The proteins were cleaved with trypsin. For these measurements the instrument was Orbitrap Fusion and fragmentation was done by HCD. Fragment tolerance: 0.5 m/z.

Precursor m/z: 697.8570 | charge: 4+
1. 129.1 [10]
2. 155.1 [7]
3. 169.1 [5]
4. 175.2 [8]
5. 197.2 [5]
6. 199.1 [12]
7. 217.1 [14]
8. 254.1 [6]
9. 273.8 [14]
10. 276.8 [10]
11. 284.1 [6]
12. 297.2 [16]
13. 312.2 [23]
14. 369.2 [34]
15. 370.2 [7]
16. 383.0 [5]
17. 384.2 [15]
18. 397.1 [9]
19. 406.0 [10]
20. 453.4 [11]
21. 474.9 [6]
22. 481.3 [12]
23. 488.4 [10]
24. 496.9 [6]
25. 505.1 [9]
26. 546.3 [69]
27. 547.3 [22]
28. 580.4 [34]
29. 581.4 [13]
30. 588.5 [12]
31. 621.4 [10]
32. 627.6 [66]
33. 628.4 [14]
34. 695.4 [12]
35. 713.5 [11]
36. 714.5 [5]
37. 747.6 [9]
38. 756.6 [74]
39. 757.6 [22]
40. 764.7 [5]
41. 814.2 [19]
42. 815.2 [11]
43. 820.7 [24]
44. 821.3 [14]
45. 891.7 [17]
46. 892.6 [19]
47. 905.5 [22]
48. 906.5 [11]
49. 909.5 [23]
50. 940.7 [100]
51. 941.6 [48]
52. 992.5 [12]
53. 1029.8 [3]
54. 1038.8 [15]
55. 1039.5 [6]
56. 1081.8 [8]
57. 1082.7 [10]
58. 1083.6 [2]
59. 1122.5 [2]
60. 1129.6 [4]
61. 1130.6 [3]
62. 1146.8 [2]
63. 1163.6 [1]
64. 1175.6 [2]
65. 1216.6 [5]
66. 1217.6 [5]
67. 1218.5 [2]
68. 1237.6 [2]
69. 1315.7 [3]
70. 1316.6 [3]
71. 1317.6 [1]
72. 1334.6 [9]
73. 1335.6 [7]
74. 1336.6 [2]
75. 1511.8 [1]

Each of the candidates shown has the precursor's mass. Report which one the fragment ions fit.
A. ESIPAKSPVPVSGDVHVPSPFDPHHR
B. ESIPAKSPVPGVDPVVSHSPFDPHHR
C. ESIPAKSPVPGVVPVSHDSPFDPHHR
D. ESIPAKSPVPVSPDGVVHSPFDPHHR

ESIPAKSPVPGVDPVVSHSPFDPHHR, labeled B. Looking at matched b and y ions, we get 22 for A, 29 for B, 24 for C and 22 for D.

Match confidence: very high
Fragment matches: 940.7 = y17++ | 756.6 = y13++ | 546.3 = y4 | 627.6 = y17+++ | 820.7 = y23+++ or b24-H2O+++ | 909.5 = b9 | 312.2 = y2 | 547.3 = y4 iso1 | 905.5 = y7 | 814.2 = y14++ | 1038.8 = y19++ | 273.8 = y4++ | 217.1 = b2 | 992.5 = y8 | 199.1 = b2-H2O | 695.4 = b7-H2O | 713.5 = b7 | 906.5 = y7 iso1 | 453.4 = y7++ | 406.0 = b8++ | 747.6 = y13-H2O++ | 175.2 = y1 | 496.9 = y8++ | 764.7 = y21+++ | 1216.6 = y10 | 714.5 = b7 iso1 | 1129.6 = y9 | 1130.6 = y9 iso1 | 1316.6 = y11 iso1 | 1315.7 = y11 | 1511.8 = y13